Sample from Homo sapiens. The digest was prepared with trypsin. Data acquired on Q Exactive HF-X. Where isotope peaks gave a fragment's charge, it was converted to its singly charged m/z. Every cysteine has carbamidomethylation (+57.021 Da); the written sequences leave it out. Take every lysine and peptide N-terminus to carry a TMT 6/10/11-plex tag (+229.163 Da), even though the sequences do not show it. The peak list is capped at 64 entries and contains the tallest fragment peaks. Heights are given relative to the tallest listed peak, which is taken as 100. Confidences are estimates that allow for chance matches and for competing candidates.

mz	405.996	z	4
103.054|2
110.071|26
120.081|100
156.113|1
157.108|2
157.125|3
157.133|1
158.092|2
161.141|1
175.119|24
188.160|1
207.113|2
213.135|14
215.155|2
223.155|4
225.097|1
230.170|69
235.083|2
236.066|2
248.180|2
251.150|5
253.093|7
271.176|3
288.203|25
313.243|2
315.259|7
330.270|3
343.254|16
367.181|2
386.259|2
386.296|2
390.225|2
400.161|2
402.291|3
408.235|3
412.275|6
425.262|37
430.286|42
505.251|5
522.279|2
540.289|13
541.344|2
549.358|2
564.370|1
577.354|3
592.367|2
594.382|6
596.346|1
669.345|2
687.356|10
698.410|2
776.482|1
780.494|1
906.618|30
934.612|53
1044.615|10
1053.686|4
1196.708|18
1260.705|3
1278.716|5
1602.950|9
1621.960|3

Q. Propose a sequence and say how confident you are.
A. ISFKFDHLR (0.99)

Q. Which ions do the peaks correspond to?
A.
imm H: 110.071
imm F: 120.081
y1-H2O: 157.108
y1-NH3: 158.092
y1: 175.119
y3(2+): 213.135
internal-HL-CO: 223.155
internal-DH-CO: 225.097
whole tag: 230.170
internal-HL: 251.150
internal-DH: 253.093
y2-NH3: 271.176
y2: 288.203
a1: 315.259
b1: 343.254
internal-FDH: 400.161
a2: 402.291
y3-NH3: 408.235
b2-H2O: 412.275
y3: 425.262
b2: 430.286
y4-H2O: 522.279
y4: 540.289
b5(2+): 541.344
a3: 549.358
b3: 577.354
internal-SFK: 592.367
y7(2+): 596.346
y5-H2O: 669.345
y5: 687.356
a4: 906.618
b4: 934.612
y6: 1044.615
b6: 1196.708
y8-H2O: 1260.705
y8: 1278.716

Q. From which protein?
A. F-actin-capping protein subunit alpha-1 (CAPZA1, P52907), residues 94 to 102.

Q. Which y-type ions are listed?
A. y1, y2, y3, y4, y5, y6, y7 and y8.